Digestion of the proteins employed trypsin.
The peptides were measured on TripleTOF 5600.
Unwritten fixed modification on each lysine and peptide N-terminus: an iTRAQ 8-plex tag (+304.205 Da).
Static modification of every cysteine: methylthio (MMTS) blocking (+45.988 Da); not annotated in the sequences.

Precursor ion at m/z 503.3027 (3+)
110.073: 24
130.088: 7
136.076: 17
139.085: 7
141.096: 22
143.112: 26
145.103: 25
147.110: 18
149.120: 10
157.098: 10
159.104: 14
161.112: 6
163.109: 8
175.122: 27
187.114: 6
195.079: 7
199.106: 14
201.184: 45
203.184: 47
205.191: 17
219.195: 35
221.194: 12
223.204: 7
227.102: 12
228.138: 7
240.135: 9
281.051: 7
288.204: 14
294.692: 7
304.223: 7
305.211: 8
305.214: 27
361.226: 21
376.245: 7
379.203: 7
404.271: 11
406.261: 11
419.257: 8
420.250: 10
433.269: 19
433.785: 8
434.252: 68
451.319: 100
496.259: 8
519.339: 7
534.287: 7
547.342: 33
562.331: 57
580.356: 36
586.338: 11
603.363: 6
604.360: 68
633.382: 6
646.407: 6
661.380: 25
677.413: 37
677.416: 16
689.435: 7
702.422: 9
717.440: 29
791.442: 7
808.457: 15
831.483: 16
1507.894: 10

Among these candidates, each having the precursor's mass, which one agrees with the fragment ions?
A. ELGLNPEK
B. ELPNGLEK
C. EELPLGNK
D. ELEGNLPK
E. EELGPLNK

A, ELGLNPEK. A count of matched b and y ions gives 9 for A, 4 for B, 2 for C, 3 for D and 2 for E.

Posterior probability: 0.99
Interpreted peaks: 451.32 [y1 +K]; 580.36 [y2 +E]; 677.41 [y3 +P]; 791.44 [y4 +N]; 434.25 [b1 +E]; 547.34 [b2 +L]; 604.36 [b3 +G]; 717.44 [b4 +L]; 831.48 [b5 +N]; 586.34 [b3-H2O]; 406.26 [a1]; 519.34 [a2]; 1507.89 [p]; 305.21 [intact tag]